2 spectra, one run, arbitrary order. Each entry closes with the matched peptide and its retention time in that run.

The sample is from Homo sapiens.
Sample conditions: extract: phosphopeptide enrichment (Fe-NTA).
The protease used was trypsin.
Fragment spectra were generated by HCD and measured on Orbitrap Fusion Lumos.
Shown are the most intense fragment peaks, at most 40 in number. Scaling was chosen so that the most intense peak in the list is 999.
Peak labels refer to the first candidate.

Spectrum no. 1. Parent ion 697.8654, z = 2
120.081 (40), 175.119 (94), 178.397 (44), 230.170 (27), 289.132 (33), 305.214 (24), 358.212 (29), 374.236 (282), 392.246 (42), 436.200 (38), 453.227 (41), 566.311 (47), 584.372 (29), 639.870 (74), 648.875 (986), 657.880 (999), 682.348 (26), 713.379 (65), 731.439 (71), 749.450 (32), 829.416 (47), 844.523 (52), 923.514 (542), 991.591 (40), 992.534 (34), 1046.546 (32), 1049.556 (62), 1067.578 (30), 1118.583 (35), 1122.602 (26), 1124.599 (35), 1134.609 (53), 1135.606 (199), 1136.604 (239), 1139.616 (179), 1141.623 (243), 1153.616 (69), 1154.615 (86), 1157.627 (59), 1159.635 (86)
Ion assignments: y1 = 175.12, y3 = 453.23, y4 = 566.31, y5 = 713.38, y7 = 923.51, b3 = 682.35, b4 = 829.42, y2-NH3 = 289.13, y3-NH3 = 436.20, b3-H3PO4 = 584.37, b4-H3PO4 = 731.44, b5-H3PO4 = 844.52, b6-H3PO4 = 991.59, p-H3PO4++ = 648.88, int. PLF = 358.21, imm F = 120.08, tag ion = 305.21
Proposed peptide: [+304.2071]-S[+79.9663]PLFIFMR
Estimated probability: 99%
Elution time: 119.9 minutes

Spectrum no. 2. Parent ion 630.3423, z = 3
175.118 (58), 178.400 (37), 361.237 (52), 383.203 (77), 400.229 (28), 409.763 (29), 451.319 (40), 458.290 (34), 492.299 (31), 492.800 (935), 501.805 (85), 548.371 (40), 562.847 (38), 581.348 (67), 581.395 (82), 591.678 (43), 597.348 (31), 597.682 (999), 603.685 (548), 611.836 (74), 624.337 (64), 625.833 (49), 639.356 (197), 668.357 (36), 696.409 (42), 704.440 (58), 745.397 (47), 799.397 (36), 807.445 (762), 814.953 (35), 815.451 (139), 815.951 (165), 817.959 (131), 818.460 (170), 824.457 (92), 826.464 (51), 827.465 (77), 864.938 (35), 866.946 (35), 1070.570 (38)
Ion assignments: y1 = 175.12, y4 = 400.23, y7 = 639.36, y9 = 807.45, b3++ = 361.24, b4++ = 409.76, b5++ = 458.29, b8++ = 625.83, b11++ = 745.40, y4-NH3 = 383.20, y12-H3PO4 = 1070.57, b3-NH3 = 704.44, b6-H3PO4++ = 492.80, b11-H3PO4++ = 696.41, p-H3PO4+++ = 597.68, p-H2O+++ = 624.34
Proposed peptide: [+304.2071]-LFRPPS[+79.9663]PAPAAPGAR
Estimated probability: 99%
Elution time: 55.3 minutes